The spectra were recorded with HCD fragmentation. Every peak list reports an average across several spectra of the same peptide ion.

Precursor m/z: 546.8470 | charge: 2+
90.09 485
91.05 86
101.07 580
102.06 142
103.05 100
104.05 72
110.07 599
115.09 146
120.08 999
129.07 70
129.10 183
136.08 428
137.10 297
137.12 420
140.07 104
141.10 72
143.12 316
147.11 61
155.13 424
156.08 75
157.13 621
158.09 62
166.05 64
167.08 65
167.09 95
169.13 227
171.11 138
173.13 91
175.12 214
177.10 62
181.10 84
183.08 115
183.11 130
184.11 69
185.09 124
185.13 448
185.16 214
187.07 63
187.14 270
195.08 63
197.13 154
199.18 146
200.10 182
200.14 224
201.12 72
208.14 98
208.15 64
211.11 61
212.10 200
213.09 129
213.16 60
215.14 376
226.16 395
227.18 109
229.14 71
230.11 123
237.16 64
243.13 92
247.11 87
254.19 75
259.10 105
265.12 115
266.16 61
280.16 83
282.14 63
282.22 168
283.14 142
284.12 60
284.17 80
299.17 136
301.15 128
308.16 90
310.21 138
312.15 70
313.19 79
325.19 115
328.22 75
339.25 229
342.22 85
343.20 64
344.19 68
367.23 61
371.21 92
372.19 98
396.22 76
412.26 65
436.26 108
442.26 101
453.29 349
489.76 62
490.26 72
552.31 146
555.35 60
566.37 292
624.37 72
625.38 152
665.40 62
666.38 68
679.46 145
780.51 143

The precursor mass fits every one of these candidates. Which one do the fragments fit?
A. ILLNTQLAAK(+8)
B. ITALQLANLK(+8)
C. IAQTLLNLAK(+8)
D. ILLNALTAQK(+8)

C. b and y ion matches: 4 for A, 4 for B, 9 for C and 2 for D.

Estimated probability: 99%
Marked peaks: [(101.07, "Q immonium"), (137.12, "y1-H2O+"), (155.13, "y1+"), (157.13, "a2+"), (185.13, "b2+"), (208.15, "y2-H2O+"), (226.16, "y2+"), (283.14, "internal-AQT-H2O"), (299.17, "internal-NLA"), (301.15, "internal-AQT"), (310.21, "internal-TLL-H2O"), (313.19, "b3+"), (325.19, "internal-QTL-H2O"), (328.22, "internal-TLL"), (339.25, "y3+"), (343.20, "internal-QTL"), (396.22, "b4-H2O+"), (412.26, "internal-LNLA"), (436.26, "y4-NH3+"), (442.26, "internal-TLLN"), (453.29, "y4+"), (566.37, "y5+"), (679.46, "y6+"), (780.51, "y7+")]